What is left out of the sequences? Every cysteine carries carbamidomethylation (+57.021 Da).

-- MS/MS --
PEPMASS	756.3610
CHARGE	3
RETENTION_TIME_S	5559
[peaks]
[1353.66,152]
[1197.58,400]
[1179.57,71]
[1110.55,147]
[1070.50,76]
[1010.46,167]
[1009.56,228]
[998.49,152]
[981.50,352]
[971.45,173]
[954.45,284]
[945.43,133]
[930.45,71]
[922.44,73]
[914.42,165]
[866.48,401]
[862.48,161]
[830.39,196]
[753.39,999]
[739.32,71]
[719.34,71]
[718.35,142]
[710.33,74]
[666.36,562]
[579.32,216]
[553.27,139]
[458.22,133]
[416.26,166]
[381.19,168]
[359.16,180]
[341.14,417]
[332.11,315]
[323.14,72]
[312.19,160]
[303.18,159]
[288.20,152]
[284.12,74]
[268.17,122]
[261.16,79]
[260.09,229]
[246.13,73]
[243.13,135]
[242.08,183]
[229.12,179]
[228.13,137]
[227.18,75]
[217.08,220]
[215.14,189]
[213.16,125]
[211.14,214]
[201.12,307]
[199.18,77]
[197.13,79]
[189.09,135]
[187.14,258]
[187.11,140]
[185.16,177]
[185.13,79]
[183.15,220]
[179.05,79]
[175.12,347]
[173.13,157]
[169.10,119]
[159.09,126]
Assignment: DGSVVDNNLGVSEDLSSYIQR (very strong)
Modifications: none; Monoisotopic mass: 2266.0713 Da; Intensity explained: 61%; Backbone bonds with an ion: 15 of 20; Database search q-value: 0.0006; From protein: Kinesin-6 (GL50803_00102455, A8B4I9); Residues: 772-792; Protein's organism: Giardia intestinalis; Measured neutral mass: 2266.061 Da
Assigned peaks: y6 753.39 | y5 666.36 | b4-H2O 341.14 | y7 866.48 | y10 1197.58 | y8 981.50 | y1 175.12 | internal-SED 332.11 | internal-LS 201.12 | b3 260.09 | internal-SE 217.08 | y4 579.32 | b3-H2O 242.08 | b4 359.16 | internal-DL 229.12 | b10 971.45 | y3 416.26 | b9 914.42 | y2 303.18 | internal-LS-CO 173.13 | y12 1353.66 | y9 1110.55 | internal-SV 187.11 | internal-NL 228.13 | internal-SE-CO 189.09 | b5 458.22 | internal-SV-H2O 169.10 | b11 1070.50 | y10-H2O 1179.57

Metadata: The sample was sourced from Giardia lamblia ATCC 50803. The enzyme used for digestion was trypsin. Mass spectrometer Q Exactive Plus, fragmentation HCD.